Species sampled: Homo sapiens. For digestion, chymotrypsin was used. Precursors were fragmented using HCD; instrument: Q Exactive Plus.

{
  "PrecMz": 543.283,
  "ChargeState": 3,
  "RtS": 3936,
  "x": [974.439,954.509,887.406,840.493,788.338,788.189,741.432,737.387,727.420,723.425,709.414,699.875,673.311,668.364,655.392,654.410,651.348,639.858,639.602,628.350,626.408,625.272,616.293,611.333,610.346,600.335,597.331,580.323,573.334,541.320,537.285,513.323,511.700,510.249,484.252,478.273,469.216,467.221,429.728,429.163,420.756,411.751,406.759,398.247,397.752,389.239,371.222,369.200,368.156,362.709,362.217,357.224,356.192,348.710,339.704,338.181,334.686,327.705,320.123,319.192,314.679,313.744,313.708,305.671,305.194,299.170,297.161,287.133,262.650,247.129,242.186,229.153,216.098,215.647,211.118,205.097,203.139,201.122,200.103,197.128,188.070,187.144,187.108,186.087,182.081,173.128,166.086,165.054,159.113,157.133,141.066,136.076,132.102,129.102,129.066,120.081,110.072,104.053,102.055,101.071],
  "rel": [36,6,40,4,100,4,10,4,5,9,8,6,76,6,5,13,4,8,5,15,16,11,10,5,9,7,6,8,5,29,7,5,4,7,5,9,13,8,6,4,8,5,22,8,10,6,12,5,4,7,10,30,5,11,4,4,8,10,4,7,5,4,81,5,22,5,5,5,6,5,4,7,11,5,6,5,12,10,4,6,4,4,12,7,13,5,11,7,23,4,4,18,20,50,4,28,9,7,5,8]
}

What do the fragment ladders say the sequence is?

The neutral mass is 1626.827 Da for the 3+ precursor at m/z 543.283.

y-ion series, C-terminus onward, starting at 19.018 (water plus a proton):
y1 182.081: +163.063 = Y
y2 338.181: +156.100 = R
y3 469.216: +131.035 = M
y4 616.293: +147.077 = F
y5 673.311: +57.018 = G
y6 788.338: +115.027 = D
y7 887.406: +99.068 = V
y8 974.439: +87.033 = S
Gap between the last y ion and the whole peptide (MH+): 653.40 = residues left unassigned

b ladder, read from the N-terminal end, beginning with a proton (1.007):
b ion 541.320: +540.313 = residues left unassigned
b ion 654.410: +113.090 = L/I
b ion 741.432: +87.022 = S
b ion 840.493: +99.061 = V

Together the steps give (540.313 Da)LSVDGFMRY, with each open stretch written as its mass. Mass does not tell L from I, so L stands for either.

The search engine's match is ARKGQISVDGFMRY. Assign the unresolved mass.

The gap of 540.313 is ARKGQ, calculated 540.313.
Peptide mass: 1626.830 Da (calculated).

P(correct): 99%
Fragment matches: imm(Q) (101.07), imm(M) (104.05), imm(F) (120.08), imm(Y) (136.08), internal SV-CO (159.11), internal IS-CO (173.13), y1 (182.08), internal GQ (186.09), internal SV (187.11), internal IS (201.12), internal GF (205.10), b2-NH3 (211.12), b5-NH3 2+ (262.65), internal GQI (299.17), b6-NH3 2+ (319.19), internal DGF (320.12), b6 2+ (327.71), y2 (338.18), b7-H2O 2+ (362.22), b7-NH3 2+ (362.71), b7 2+ (371.22), b8-H2O 2+ (411.75), b8 2+ (420.76), y3 (469.22), b9 2+ (478.27), a5 (513.32), prec-H2O 3+ (537.29), b5 (541.32), y4 (616.29), a6 (626.41), b6 (654.41), y5 (673.31), b7-H2O (723.43), b7 (741.43), y6 (788.34), b8 (840.49), y7 (887.41), y8 (974.44)